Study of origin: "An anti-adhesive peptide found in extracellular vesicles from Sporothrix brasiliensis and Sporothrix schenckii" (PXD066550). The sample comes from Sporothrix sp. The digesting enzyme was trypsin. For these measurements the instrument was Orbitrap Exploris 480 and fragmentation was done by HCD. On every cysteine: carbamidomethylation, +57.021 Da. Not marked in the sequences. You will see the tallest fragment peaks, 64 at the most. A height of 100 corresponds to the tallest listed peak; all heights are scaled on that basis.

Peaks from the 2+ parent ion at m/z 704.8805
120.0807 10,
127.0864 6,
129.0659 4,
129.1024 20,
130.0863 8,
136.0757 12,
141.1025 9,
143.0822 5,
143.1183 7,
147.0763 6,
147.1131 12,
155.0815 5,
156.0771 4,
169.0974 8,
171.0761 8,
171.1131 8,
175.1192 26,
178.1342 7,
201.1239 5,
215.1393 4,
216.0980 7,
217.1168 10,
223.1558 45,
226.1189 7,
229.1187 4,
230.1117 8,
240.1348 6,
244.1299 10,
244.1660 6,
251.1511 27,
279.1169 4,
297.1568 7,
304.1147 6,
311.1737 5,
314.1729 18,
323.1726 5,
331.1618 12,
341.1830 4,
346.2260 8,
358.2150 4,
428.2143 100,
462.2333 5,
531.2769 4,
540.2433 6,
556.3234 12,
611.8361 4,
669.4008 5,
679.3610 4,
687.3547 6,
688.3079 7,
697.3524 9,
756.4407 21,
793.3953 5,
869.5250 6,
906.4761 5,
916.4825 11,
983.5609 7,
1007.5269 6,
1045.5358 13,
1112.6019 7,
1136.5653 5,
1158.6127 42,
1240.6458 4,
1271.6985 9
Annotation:
175.12 → y1 +R
556.32 → y5
669.40 → y6 +L
756.44 → y7 +S
869.53 → y8 +I
983.56 → y9 +N
1112.60 → y10 +E
1240.65 → y11 +Q
169.10 → b2 +PA
297.16 → b3 +Q
540.24 → b5 +EN
1007.53 → b10
611.84 → y11-H2O++
141.10 → a2
Assignment: PAQENISLGPQVR (high)
Theoretical neutral mass: 1407.7470 Da | Explained intensity: 19% | Bond coverage: 9 of 12 | Order taken from the database: P1-A2, G9-P10, Q11-V12